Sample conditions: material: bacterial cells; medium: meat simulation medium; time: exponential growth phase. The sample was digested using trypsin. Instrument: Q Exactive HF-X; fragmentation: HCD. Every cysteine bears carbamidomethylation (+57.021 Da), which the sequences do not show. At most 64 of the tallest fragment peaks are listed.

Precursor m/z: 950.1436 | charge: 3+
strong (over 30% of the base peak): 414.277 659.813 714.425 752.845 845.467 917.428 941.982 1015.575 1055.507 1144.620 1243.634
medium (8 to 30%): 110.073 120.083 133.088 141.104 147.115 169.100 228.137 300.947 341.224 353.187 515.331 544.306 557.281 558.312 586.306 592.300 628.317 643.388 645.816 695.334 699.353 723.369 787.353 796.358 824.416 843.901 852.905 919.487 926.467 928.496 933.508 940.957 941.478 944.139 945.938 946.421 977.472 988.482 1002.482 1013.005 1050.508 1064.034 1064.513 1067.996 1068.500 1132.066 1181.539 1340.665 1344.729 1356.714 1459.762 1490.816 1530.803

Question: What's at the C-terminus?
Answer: Lysine, symbol K.

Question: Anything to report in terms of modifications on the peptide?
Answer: No, none.

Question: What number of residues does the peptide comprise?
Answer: Residues: 28.

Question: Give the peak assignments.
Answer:
  110.07 imm H
  120.08 imm F
  141.10 a2
  147.12 y1
  169.10 b2
  414.28 y4
  515.33 y5
  558.31 a7
  586.31 b7
  643.39 y6
  659.81 b13^2
  695.33 b14^2
  714.43 y7
  723.37 b8
  752.85 b15^2
  787.35 b16-H2O^2
  796.36 b16^2
  824.42 b9
  843.90 b17-H2O^2
  845.47 y8
  852.91 b17^2
  917.43 b18^2
  926.47 y27^3
  944.14 precursor-H2O^3
  945.94 b19^2
  1002.48 b20^2
  1013.01 y19^2
  1015.58 y10
  1050.51 b11
  1068.00 b21^2
  1068.50 b21^2 13C
  1132.07 y21^2
  1144.62 y11
  1340.67 y26^2
  1344.73 y13
  1459.76 y14
  1530.80 y15

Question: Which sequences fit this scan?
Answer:
#1 APFGGGVHTPEMHADSLEGLMAQTPGLK: almost certain